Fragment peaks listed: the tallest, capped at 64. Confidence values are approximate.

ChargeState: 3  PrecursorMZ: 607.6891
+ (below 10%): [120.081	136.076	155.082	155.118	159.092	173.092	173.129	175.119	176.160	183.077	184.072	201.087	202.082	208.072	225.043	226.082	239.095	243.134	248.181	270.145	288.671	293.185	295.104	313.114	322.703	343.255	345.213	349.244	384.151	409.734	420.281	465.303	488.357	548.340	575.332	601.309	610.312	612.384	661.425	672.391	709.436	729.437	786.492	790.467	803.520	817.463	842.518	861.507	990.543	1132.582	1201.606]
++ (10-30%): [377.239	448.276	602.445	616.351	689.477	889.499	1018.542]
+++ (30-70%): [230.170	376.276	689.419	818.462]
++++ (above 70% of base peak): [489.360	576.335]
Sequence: [TMT6plex]-FAQLEAENSILK[TMT6plex], 0.99
Modifications: a TMT 6/10/11-plex tag on the N-terminus and a TMT 6/10/11-plex tag on K12 | Elemental formula: C77[13C]8H139N17[15N]2O24 | Explained intensity: 79% | Backbone bonds with an ion: 11 of 11 | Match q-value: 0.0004 | Source protein: A-kinase anchor protein 9 (AKAP9, Q99996) | Residues: 770-781 | Precursor neutral mass: 1820.045 Da | Stretches of unproven order: none
Ions assigned: {"y2+": 489.360, "b3+": 576.335, "y1+": 376.276, "b5+": 818.462, "b4+": 689.419, "cleaved tag": 230.170, "b2+": 448.276, "b6+": 889.499, "y3+": 602.445, "b7+": 1018.542, "b1+": 377.239, "y4+": 689.477, "int(EA)": 201.087, "a3+": 548.340, "a5+": 790.467, "a4+": 661.425, "y5+": 803.520, "b9-H2O+": 1201.606, "int(NS)": 202.082, "int(LE)": 243.134, "int(EA-CO)": 173.092, "a1+": 349.244, "b8+": 1132.582, "int(NS-H2O)": 184.072, "a2+": 420.281, "y5-NH3+": 786.492, "a6+": 861.507, "immonium F": 120.081, "b4-NH3+": 672.391, "int(EA-H2O)": 183.077, "a7+": 990.543}

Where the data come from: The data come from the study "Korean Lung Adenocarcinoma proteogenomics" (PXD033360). The specimen is from Homo sapiens. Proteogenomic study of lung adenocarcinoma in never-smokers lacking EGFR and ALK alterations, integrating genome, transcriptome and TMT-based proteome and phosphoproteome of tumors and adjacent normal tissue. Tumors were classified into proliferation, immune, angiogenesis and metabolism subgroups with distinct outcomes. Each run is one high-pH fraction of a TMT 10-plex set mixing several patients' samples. Sample conditions: material: lung tissue; clinical group: never-smoker lung adenocarcinoma without EGFR or ALK alteration; extract: tryptic peptides, high-pH reversed-phase fraction, global proteome; fraction: 2. enzyme=trypsin. For these measurements the instrument was Q Exactive and fragmentation was done by HCD.